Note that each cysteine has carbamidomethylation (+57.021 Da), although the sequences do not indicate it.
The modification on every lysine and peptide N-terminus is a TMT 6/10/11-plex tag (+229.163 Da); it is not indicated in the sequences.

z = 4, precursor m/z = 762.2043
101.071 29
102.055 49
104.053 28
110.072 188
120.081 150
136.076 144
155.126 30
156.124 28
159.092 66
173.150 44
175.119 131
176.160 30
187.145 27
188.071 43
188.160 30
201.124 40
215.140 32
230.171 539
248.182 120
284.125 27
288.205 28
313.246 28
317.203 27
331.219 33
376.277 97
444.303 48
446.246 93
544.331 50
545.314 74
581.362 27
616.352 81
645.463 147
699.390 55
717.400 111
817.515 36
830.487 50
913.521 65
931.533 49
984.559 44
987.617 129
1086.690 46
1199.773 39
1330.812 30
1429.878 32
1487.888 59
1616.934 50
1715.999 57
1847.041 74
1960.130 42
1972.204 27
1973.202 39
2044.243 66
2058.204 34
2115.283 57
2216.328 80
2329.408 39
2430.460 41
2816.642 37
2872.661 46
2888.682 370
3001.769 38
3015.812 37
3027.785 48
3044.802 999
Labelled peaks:
175.119  y1
288.205  y2
645.463  y3
817.515  y5
987.617  y7
1086.690  y8
1199.773  y9
1330.812  y10
1429.878  y11
1973.202  y14
2044.243  y15
2115.283  y16
2216.328  y17
2329.408  y18
2430.460  y19
317.203  b1
446.246  b2
545.314  b3
616.352  b4
717.400  b5
830.487  b6
931.533  b7
1487.888  b11
1616.934  b12
1715.999  b13
1847.041  b14
1960.130  b15
699.390  b5-H2O
913.521  b7-H2O
984.559  b8-H2O
544.331  internal GKE
102.055  E immonium
104.053  M immonium
230.171  cleaved tag
Candidate: SEVATLTAAGKEVMLVGIGDKIR, probability 99%
Calculated monoisotopic mass: 3044.7876 Da | Intensity explained: 47% | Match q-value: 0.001 | Organism: Homo sapiens | Measured neutral mass: 3044.788 Da | Residues whose order the peaks leave open: G10-K11, G17-I18, G19-D20

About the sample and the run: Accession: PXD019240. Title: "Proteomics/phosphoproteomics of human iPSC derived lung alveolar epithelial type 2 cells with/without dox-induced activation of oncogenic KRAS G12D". The sample was prepared from Homo sapiens. enzyme=trypsin. These spectra were measured on Q Exactive HF-X. Multiply charged fragments may be listed at their singly charged m/z, since the data were charge-deconvoluted.